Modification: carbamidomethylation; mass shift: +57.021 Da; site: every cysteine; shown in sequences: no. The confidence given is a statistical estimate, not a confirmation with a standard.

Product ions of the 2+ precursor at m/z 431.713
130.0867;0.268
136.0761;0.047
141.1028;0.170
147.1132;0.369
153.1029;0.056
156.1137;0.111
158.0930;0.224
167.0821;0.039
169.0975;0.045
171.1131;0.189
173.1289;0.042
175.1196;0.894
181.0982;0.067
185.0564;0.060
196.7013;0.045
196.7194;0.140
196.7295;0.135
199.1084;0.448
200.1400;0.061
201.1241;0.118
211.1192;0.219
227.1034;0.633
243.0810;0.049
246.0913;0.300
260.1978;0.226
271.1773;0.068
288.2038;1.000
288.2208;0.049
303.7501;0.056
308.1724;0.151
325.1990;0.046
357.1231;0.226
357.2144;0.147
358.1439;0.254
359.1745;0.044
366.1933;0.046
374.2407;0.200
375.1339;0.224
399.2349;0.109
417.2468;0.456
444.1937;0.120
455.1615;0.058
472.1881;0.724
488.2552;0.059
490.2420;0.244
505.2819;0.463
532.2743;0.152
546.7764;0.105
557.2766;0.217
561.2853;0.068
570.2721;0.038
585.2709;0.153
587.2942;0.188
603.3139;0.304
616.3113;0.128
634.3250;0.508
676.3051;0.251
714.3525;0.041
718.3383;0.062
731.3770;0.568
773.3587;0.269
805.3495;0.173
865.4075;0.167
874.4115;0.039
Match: MPEMNLK
Estimated confidence: tentative
Runners-up: MPEMNIK, tentative
Annotation, assuming the first: y1-NH3 (130.0867), y1 (147.1132), y2 (260.1978), internal-EMN-H2O (357.1231), y3-NH3 (357.2144), b3 (358.1439), internal-MNL (359.1745), y6^2 (366.1933), y3 (374.2407), internal-EMN (375.1339), internal-PEMN (472.1881), y4-NH3 (488.2552), y4 (505.2819), internal-PEMNL (585.2709), y5-H2O (616.3113), y5 (634.3250), y6-NH3 (714.3525), y6 (731.3770)
Another precursor seems to contribute: TPARFDADELR (3+, m/z 430.89): y1 (175.1196), b2 (199.1084), y2 (288.2038), y3 (417.2468), y4 (532.2743), y5 (603.3139), y6 (718.3383), y7 (865.4075), b8 (874.4115)

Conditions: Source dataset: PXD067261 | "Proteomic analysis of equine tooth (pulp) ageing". Biological source: Equus caballus. Digest: trypsin. For these measurements the instrument was Q Exactive HF.